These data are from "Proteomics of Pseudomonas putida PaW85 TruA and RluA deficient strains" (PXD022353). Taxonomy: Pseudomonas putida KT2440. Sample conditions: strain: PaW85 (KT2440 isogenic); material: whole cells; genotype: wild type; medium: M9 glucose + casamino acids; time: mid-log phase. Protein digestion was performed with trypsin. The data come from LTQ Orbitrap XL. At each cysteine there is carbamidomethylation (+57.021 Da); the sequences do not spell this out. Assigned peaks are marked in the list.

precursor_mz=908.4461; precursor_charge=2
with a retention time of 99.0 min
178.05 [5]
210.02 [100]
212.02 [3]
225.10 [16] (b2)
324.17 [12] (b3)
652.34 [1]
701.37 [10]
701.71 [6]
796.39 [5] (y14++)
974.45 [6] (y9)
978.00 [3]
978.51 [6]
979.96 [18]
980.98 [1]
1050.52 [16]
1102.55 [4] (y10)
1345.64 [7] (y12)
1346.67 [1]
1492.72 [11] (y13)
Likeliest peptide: SHVFGWKAEEAVENGR (prob. 0.90)
Modified residues: none | Molecular formula: C80H118N24O25 | Mass error: +4.2 ppm | Matched intensity: 26% | Bonds covered: 5 of 15 | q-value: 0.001 | Observed mass: 1814.878 Da